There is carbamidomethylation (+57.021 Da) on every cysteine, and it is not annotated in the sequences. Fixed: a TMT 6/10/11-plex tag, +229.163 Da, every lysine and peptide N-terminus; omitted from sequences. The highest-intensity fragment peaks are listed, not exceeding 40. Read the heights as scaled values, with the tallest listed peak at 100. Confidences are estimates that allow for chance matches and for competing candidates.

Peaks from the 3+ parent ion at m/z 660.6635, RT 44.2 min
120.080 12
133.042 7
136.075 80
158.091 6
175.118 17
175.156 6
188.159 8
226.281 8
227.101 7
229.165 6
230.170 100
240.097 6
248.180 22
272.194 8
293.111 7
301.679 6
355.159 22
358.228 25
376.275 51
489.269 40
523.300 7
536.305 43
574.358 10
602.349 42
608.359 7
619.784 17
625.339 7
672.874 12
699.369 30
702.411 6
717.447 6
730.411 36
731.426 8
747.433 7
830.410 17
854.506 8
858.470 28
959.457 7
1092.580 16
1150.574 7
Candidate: QMIQQYEMYCK, probability 0.99
Theoretical neutral mass: 1978.9721 Da
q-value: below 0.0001
Protein: Chromodomain-helicase-DNA-binding protein 8 (CHD8, Q9HCK8)
Residues the ladder does not order: none
Peaks accounted for:
mz,ion
133.042,C(cam) immonium
136.075,Y immonium
230.170,intact tag
293.111,internal-YE
358.228,b1
376.275,y1
489.269,b2
536.305,y2
574.358,a3
602.349,b3
699.369,y3
702.411,a4
730.411,b4
830.410,y4
858.470,b5
959.457,y5
1150.574,b7

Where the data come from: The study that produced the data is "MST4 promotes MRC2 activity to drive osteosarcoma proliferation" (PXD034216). Species of origin: Homo sapiens. Sample conditions: strain: SaOS-2; material: osteosarcoma cells; tmt mix: MST4 overexpression and empty vector control, three replicates each. Enzyme: trypsin. Run on Orbitrap Fusion, fragmented with HCD.